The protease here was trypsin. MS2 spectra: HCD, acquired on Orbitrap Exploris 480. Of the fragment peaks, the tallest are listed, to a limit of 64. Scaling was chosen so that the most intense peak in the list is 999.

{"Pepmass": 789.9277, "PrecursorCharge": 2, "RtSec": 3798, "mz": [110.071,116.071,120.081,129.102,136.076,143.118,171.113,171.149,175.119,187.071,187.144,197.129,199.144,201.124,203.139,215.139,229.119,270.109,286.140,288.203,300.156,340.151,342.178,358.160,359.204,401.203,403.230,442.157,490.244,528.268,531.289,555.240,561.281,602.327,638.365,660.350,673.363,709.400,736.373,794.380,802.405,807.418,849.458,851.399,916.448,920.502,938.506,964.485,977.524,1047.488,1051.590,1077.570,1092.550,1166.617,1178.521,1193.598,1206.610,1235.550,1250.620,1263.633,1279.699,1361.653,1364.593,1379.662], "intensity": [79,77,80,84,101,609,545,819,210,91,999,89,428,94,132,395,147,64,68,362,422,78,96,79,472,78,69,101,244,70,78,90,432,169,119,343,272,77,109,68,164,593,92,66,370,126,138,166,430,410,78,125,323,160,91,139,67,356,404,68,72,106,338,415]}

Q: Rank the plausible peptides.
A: AVEIDLTQAHQGILA (confident, 99%)

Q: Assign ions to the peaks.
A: 203.14 [y2]; 638.37 [y6]; 709.40 [y7]; 938.51 [y9]; 1051.59 [y10]; 1166.62 [y11]; 1279.70 [y12]; 171.11 [b2]; 300.16 [b3]; 528.27 [b5]; 1206.61 [b11]; 1263.63 [b12]; 920.50 [y9-H2O]; 143.12 [a2]; 110.07 [imm(H)]

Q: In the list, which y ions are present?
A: y2, y6, y7, y9, y10, y11 and y12.

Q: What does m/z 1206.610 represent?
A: m/z 1206.610 is due to b11, that is, the first 11 residues (AVEIDLTQAHQ), charge 1+.